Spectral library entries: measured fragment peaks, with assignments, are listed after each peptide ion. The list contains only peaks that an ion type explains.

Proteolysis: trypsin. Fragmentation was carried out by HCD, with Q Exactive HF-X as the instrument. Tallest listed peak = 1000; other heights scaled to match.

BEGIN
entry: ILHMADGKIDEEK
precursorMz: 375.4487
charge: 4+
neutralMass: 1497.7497
102.057;58 imm. E
104.054;159 imm. M
110.073;302 imm. H
129.104;1000 y1-H2O
130.088;172 y1-NH3
147.115;301 y1
199.183;35 a2
258.147;136 y2-H2O
276.158;164 y2
364.238;107 b3
381.211;39 y6++
387.193;87 y3-H2O
405.200;38 y3
409.721;279 y7++
424.874;182 y11+++
462.568;137 y12+++
467.232;68 y8++
502.755;81 y9++
520.231;201 y4
568.270;244 y10++
633.317;241 y5
636.807;80 y11++
818.436;46 y7
933.465;55 y8
1004.506;44 y9
END
P(correct): 99%

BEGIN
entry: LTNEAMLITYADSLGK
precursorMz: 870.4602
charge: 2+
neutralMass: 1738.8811
129.104;96 y1-H2O
136.077;46 imm. Y
147.115;73 y1
186.126;63 y2-H2O
187.146;280 a2
197.131;164 b2-H2O
201.090;53 EA internal
201.126;65 SL internal
204.137;226 y2
215.142;247 b2
216.101;243 TN internal
226.085;128 NE-H2O internal
244.096;407 NE internal
297.123;114 NEA-H2O internal
311.175;179 b3-H2O
315.134;499 NEA internal
316.174;61 AML internal
317.222;122 y3
329.185;142 b3
345.145;191 TNE internal
404.256;329 y4
416.182;237 TNEA internal
430.235;102 a4
440.220;65 b4-H2O
441.201;67 b4-NH3
446.175;96 NEAM internal
458.230;197 b4
501.277;90 y5-H2O
511.257;108 b5-H2O
519.285;235 y5
529.274;229 b5
590.323;311 y6
643.285;168 b6-NH3
660.312;219 b6
753.387;389 y7
756.372;134 b7-NH3
773.396;126 b7
854.435;1000 y8
967.520;886 y9
1080.606;730 y10
1211.651;627 y11
1282.687;380 y12
1411.729;98 y13
1525.770;77 y14
END
P(correct): 99%